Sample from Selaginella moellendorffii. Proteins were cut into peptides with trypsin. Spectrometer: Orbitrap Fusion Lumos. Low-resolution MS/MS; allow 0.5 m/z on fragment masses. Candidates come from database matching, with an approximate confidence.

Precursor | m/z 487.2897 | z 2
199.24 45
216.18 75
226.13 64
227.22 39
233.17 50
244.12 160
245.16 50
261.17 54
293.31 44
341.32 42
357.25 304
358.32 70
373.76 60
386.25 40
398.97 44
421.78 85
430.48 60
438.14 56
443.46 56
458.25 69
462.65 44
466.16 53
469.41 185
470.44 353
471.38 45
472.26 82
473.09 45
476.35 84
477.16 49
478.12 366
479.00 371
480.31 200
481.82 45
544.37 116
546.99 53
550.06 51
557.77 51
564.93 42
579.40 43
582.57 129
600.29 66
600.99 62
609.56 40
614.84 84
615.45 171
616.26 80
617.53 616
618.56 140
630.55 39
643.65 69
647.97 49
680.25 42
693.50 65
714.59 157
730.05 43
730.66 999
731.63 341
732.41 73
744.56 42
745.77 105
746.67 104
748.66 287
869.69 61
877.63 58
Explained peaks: 470.44 y4, 617.53 y5 +F, 730.66 y6 +I, 216.18 a2, 476.35 a4, 244.12 b2 or y2, 357.25 y3 or b3, 478.12 precursor-H2O++, 471.38 y4 isotope, 618.56 y5 isotope, 731.63 y6 isotope
Proposed sequence: NEIFLLPK - near certain, 98%
Intensity explained: 45%
Cleavages seen: 3 of 7
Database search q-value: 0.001